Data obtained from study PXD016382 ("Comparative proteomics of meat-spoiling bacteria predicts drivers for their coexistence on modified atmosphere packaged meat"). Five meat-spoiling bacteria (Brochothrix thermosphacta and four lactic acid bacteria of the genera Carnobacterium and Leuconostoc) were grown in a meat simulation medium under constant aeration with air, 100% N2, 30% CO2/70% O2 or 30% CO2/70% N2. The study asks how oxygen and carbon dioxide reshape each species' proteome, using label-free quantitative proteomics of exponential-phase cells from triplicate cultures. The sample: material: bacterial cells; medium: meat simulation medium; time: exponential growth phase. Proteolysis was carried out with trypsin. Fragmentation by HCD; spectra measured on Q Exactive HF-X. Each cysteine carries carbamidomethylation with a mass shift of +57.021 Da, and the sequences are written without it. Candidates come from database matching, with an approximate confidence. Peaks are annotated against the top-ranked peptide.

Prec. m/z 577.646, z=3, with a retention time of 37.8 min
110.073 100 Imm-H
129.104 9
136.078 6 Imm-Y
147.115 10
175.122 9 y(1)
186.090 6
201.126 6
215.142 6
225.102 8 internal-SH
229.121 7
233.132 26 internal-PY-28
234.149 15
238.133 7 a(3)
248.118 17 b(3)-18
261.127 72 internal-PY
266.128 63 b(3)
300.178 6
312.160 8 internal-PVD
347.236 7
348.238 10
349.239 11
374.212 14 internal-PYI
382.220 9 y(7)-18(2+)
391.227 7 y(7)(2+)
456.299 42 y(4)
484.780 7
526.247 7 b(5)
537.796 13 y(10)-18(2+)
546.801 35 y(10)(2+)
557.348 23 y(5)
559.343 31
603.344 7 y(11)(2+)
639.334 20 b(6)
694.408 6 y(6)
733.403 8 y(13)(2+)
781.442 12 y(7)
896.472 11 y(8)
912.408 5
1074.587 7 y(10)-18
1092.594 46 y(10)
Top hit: AGHPYIPVDSHTPLAR
Conf.: 0.99
Alternatives: n/a
Modified residues: none
Monoisotopic mass: 1729.8900 Da
Intensity explained: 81%
Bonds covered: 9 of 15
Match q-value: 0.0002
Order not fixed by the main ion series: A1-H3, P4-Y5, P7-V8, P13-A15